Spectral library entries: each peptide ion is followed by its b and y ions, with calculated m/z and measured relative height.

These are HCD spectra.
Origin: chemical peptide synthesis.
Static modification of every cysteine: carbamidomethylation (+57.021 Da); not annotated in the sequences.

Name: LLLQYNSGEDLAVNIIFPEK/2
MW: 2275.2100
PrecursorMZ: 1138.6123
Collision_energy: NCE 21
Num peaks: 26
227.175 14 b2
340.259 10 b3
373.208 100 y3
468.318 19 b4
520.277 60 y4
631.381 18 b5
633.361 18 y5
745.424 10 b6
860.488 27 y7
959.556 19 y8
968.986 13 y17++
1025.528 20 y18++
1030.593 13 y9
1133.547 10 b10
1143.677 9 y10
1246.631 11 b11
1258.704 10 y11
1317.668 13 b12
1416.737 15 b13
1444.768 20 y13
1531.800 18 y14
1643.864 11 b15
1645.843 18 y15
1756.948 9 b16
1808.906 11 y16
1904.016 12 b17

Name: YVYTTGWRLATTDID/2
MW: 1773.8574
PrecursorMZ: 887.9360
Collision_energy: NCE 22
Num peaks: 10
247.129 21 y2
263.139 32 b2
564.251 29 y5
756.870 26 y13++
764.875 100 b13++
821.417 40 b14++
1140.584 20 b9
1147.574 26 y10
1211.621 41 b10
1248.622 15 y11

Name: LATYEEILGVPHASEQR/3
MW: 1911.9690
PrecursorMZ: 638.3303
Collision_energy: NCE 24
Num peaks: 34
175.119 3 y1
185.128 81 b2
286.176 42 b3
303.178 15 y2
364.178 4 y6++
412.704 90 y7++
432.220 4 y3
449.239 6 b4
462.238 30 y8++
490.749 77 y9++
519.252 7 y4
547.291 57 y10++
578.282 6 b5
590.289 10 y5
603.833 37 y11++
668.354 62 y12++
707.325 9 b6
727.348 5 y6
732.876 100 y13++
805.907 1 b15++
814.407 56 y14++
820.409 9 b7
824.401 72 y7
864.931 97 y15++
869.936 1 b16++
900.450 23 y16++
923.469 3 y8
933.493 5 b8
980.491 15 y9
990.514 4 b9
1089.583 2 b10
1093.575 6 y10
1206.659 1 y11
1335.702 1 y12